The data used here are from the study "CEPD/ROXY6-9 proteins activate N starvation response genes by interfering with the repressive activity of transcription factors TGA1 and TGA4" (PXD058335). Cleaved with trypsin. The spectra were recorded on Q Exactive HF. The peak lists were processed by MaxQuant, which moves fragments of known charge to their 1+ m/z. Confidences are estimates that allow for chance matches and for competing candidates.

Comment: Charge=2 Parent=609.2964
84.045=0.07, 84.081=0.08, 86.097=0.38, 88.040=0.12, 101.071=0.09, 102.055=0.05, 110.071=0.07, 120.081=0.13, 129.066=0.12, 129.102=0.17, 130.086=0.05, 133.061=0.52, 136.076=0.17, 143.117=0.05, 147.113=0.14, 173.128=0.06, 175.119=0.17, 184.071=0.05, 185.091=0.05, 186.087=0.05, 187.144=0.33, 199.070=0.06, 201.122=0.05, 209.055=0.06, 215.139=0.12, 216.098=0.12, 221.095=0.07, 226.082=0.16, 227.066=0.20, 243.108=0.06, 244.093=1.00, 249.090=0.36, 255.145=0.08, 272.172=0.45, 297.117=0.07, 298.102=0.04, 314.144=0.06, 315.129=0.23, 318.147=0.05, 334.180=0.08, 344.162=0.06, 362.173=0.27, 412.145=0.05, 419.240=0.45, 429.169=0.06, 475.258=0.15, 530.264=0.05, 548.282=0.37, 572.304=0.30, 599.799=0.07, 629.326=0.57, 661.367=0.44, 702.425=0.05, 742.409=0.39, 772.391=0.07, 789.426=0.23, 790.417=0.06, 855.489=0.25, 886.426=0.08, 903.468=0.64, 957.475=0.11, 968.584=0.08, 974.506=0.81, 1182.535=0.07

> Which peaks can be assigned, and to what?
{"y_1 +R": 175.119, "y_2 +P": 272.172, "y_3 +F": 419.240, "y_4 +E": 548.282, "y_5 +L": 661.367, "y_6 +Q": 789.426, "y_7 +N": 903.468, "y_8 +A": 974.506, "b_2 +DQ": 244.093, "b_3 +A": 315.129, "b_4 +N": 429.169, "y_2-NH3": 255.145, "y_6-NH3": 772.391, "y_8-NH3": 957.475, "b_2-H2O": 226.082, "b_2-NH3": 227.066, "b_3-H2O": 297.117, "b_3-NH3": 298.102, "b_4-NH3": 412.145, "a_1": 88.040, "a_2": 216.098, "int(AN)": 186.087, "int(NQ)": 243.108, "int(QAN)": 314.144, "imm(E-H2O)": 84.045, "imm(L/I)": 86.097, "imm(Q)": 101.071, "imm(E)": 102.055, "imm(F)": 120.081}

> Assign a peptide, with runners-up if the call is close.
DQANQLEFPR (very strong)

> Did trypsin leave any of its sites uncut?
Zero missed sites.

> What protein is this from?
Mediator of RNA polymerase II transcription subunit 20a (MED20A, Q6NPF4), residues 53 to 62.